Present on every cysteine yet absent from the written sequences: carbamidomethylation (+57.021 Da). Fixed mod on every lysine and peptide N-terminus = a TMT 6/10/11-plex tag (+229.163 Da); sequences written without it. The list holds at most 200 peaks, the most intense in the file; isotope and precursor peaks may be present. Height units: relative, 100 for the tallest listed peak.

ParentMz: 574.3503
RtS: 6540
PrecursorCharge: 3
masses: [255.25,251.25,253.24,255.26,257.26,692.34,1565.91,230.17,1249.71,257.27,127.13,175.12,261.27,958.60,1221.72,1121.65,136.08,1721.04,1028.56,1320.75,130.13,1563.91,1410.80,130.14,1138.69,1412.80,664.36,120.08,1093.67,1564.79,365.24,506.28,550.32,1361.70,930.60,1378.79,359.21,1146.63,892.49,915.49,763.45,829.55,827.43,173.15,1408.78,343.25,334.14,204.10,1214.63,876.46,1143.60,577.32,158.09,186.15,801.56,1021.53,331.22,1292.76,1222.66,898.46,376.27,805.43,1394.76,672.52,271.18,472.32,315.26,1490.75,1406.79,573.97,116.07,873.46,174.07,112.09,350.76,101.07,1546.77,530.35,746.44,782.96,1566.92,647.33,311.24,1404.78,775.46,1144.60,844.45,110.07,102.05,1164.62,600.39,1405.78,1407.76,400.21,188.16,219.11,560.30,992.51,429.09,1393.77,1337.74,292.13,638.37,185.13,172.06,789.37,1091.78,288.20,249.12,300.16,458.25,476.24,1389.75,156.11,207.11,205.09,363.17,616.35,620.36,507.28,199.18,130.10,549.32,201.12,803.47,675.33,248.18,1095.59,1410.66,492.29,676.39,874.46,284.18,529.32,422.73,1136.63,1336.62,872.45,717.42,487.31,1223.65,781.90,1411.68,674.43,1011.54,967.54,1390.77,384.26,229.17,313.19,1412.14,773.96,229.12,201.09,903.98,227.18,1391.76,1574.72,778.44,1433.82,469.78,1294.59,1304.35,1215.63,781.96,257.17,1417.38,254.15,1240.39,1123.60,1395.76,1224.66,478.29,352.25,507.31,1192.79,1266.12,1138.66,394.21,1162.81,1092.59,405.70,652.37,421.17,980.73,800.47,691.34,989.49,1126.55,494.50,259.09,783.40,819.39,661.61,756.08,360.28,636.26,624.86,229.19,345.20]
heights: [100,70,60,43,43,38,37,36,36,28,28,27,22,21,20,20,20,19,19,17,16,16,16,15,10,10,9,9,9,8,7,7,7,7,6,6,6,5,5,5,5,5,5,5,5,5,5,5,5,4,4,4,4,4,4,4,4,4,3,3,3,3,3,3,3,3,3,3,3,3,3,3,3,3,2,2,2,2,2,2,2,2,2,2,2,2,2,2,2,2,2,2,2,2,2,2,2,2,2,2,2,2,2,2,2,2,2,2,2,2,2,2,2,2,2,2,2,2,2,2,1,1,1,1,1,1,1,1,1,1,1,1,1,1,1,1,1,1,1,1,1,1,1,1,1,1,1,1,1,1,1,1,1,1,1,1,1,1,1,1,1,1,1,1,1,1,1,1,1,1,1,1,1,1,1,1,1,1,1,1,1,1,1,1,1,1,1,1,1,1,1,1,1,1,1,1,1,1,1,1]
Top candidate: LKEEYQALIR
Assignment confidence: very strong, 99%
Runners-up: none
Mass error: +0.1 ppm; Explained intensity: 31%; Backbone bonds with an ion: 9 of 9; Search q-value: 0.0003; Measured neutral mass: 1720.029 Da
Peak identities: Imm-Q at 101.07 | Imm-E at 102.05 | Imm-R-NH3 at 112.09 | reporter at 127.13 | reporter at 130.13 | reporter at 130.14 | Imm-Y at 136.08 | y1-NH3 at 158.09 | y1 at 175.12 | intact tag at 230.17 | y2-NH3 at 271.18 | y2 at 288.20 | a1 at 315.26 | b1 at 343.25 | b2++ at 350.76 | y3-NH3 at 384.26 | y4 at 472.32 | y5 at 600.39 | b7-NH3++ at 652.37 | a2 at 672.52 | b8++ at 717.42 | y6 at 763.45 | a3 at 801.56 | b3 at 829.55 | y7 at 892.49 | a4 at 930.60 | b4 at 958.60 | y8 at 1021.53 | a5 at 1093.67 | b5 at 1121.65 | a6 at 1221.72 | b6 at 1249.71 | a7 at 1292.76 | b7 at 1320.75 | y9 at 1378.79 | p at 1721.04

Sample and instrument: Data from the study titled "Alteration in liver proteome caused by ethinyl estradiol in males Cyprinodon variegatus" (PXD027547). Source organism: Cyprinodon variegatus. Conditions of this sample: run type: fraction series; material: liver; sex: male; TMT mix: 5 ethinyl estradiol 100 ng/L pools and 5 solvent control (DMSO) pools; time: 7 days exposure. Protease for the digest: trypsin. Mass spectrometer used: LTQ Orbitrap Elite.